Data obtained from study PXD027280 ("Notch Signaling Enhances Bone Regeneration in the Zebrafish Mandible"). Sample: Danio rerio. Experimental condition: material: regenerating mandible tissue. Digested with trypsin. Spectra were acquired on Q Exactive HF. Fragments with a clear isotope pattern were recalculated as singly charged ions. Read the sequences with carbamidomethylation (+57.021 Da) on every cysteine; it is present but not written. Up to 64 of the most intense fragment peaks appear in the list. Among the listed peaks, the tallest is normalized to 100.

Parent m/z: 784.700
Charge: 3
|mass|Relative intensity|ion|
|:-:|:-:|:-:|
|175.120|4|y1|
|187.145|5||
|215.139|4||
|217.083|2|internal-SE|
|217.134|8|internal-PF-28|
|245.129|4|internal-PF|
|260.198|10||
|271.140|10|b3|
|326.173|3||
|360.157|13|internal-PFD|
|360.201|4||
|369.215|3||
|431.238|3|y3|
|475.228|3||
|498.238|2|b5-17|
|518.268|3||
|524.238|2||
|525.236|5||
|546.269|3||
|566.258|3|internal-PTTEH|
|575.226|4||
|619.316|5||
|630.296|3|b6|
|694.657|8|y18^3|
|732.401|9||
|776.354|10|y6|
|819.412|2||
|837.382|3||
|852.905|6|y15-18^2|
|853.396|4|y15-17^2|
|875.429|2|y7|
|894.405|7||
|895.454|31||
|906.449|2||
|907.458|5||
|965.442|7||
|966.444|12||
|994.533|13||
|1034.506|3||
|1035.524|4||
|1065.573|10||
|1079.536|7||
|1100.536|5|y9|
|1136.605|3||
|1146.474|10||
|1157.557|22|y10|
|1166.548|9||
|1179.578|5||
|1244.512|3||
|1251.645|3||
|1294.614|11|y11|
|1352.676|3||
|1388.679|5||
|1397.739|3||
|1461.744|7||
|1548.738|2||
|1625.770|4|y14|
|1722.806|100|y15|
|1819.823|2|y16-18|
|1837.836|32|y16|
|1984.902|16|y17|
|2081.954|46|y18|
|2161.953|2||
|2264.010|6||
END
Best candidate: VGNPFDPTTEHGPQVSEEQQR
Conf.: 0.99
Mods: none; Intensity explained: 58%; Protein: Retinal dehydrogenase 2 (aldh1a2, Q90XS8); Position in protein: 349-369; Species: Danio rerio; Observed mass: 2351.078 Da